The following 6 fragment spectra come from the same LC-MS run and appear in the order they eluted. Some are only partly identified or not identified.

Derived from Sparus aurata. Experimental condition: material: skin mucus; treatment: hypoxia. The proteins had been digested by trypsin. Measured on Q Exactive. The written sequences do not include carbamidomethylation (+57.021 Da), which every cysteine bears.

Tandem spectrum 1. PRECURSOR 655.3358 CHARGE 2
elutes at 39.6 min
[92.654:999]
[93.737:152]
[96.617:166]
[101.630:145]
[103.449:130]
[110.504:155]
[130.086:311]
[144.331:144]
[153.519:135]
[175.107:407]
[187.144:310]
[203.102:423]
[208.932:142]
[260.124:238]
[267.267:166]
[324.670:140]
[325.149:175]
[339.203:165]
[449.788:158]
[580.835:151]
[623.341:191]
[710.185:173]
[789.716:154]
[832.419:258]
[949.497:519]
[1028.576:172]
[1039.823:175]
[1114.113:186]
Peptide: TTGTPTQEFISK - 0.90
PTMs: none
Monoisotopic mass: 1308.6561 Da
Error: +0.7 ppm
Bonds covered: 4 of 11
Fragment annotation: y8 949.497 | b2 203.102 | a2 175.107 | y1-NH3 130.086 | b3 260.124 | y5 623.341

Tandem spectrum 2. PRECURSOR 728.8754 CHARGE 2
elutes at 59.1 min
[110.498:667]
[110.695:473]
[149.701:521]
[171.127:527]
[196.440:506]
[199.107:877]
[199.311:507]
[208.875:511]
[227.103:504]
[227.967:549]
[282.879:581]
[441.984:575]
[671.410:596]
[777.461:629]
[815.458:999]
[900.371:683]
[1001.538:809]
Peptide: TPEQWGSNPTLVK - 0.90
PTMs: none
Monoisotopic mass: 1455.7358 Da
Error: +0.3 ppm
Bonds covered: 5 of 12
Fragment annotation: y8 815.458 | b2 199.107 | y9 1001.538 | b8 900.371 | y6 671.410

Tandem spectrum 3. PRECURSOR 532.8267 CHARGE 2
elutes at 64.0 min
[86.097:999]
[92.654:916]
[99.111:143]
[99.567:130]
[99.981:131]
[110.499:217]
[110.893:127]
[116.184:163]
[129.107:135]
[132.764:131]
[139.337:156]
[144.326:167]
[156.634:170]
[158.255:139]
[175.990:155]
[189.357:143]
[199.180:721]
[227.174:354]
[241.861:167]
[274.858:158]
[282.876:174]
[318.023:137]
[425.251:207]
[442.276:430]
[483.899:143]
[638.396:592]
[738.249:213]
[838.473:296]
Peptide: LIAEPVPGIR - 0.90
PTMs: none
Monoisotopic mass: 1063.6390 Da
Error: -0.1 ppm
Bonds covered: 3 of 9
Fragment annotation: immonium L/I 86.097 | a2 199.180 | y6 638.396 | y4 442.276 | b2 227.174 | y8 838.473 | y4-NH3 425.251

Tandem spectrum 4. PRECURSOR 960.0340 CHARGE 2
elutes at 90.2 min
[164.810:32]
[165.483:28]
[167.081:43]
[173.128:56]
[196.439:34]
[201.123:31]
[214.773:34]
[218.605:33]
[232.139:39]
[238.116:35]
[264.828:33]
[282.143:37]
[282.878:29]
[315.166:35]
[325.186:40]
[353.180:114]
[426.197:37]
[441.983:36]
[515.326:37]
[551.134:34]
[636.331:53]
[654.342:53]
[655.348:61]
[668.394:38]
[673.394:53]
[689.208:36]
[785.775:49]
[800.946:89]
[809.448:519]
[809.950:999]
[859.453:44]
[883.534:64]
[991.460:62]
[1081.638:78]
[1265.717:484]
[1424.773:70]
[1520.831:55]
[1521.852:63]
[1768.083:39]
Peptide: SLTPPSAPSPTPIGTAVIGR - 0.90
PTMs: none
Monoisotopic mass: 1918.0524 Da
Error: +0.6 ppm
Bonds covered: 9 of 19
Fragment annotation: y17++ isotope 809.950 | y17++ 809.448 | y13 1265.717 | PPSA internal 353.180 | y11 1081.638 | y9 883.534 | a2 173.128 | y16 1520.831 | b7-H2O 636.331 | y7 673.394 | b7 654.342 | y2 232.139 | PPS internal 282.143 | y5 515.326 | b2 201.123

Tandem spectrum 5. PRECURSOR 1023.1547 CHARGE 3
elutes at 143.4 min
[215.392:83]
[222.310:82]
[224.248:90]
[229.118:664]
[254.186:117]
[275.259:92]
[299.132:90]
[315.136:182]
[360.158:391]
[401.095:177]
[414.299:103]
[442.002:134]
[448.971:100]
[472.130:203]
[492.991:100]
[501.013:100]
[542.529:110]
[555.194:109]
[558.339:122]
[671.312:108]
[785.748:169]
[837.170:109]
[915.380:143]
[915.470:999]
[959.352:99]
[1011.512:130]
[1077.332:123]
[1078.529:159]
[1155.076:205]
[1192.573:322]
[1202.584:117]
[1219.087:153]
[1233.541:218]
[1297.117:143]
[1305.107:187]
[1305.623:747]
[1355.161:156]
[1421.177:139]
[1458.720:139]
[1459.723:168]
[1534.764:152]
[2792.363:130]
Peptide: DLMVGDEASELRSMLEVNYPMENGIVR - 0.90
PTMs: none
Monoisotopic mass: 3066.4460 Da
Error: -1.2 ppm
Bonds covered: 8 of 26
Fragment annotation: y8 915.470 | b2 229.118 | b3 360.158 | y10 1192.573 | y23++ 1305.107 | y9 1078.529 | y21++ 1219.087 | y5 558.339

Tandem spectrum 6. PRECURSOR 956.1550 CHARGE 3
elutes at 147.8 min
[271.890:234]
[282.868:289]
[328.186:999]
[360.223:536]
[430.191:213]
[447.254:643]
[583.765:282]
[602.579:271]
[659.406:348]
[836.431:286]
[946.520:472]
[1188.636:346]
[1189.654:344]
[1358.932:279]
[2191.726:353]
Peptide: LVDISYGGENGFNQAIELSAEVLSNVK - 0.60
Fragment annotation: b3 328.186 | y4 447.254 | y3 360.223 | y9 946.520 | y6 659.406 | y11 1188.636